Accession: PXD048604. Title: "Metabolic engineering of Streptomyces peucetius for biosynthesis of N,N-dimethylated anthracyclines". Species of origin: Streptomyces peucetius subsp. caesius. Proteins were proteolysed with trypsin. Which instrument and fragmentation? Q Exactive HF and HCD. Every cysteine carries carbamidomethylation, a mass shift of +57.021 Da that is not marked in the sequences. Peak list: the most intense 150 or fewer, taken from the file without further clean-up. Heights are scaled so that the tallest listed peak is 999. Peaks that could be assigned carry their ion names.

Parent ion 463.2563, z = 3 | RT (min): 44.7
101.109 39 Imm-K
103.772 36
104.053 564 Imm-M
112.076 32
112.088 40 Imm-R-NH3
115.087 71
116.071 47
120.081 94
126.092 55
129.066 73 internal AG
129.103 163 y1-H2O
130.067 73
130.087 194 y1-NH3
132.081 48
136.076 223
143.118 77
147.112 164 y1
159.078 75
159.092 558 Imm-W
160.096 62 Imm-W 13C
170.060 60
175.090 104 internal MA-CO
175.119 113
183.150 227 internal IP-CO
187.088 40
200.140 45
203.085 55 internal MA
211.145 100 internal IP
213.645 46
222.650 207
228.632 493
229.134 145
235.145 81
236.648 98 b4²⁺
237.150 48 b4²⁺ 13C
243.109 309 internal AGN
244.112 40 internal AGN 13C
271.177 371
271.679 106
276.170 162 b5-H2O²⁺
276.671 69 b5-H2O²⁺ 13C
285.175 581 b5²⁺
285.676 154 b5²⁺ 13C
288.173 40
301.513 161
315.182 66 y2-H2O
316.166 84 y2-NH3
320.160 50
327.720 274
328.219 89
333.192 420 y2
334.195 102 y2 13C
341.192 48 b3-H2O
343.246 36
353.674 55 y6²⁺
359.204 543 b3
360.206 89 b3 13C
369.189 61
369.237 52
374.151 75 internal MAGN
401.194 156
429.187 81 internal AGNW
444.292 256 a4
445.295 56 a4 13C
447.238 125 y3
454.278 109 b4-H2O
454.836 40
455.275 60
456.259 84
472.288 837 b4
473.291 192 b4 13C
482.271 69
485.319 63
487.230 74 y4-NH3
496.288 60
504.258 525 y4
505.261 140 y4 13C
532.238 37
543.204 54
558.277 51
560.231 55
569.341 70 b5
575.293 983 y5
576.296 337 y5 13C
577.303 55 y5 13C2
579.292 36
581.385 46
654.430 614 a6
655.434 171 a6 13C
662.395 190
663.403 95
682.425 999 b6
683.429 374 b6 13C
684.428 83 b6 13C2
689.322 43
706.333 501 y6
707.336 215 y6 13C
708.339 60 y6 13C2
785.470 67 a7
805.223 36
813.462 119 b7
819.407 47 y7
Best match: TTRIPLMAGNWK (confidence 99%)
Modifications: none | Calculated monoisotopic mass: 1386.7442 Da | Precursor error: +2.1 ppm | Backbone bonds with an ion: 9 of 11 | Precursor neutral mass: 1386.747 Da | Residues the ladder does not order: T1-R3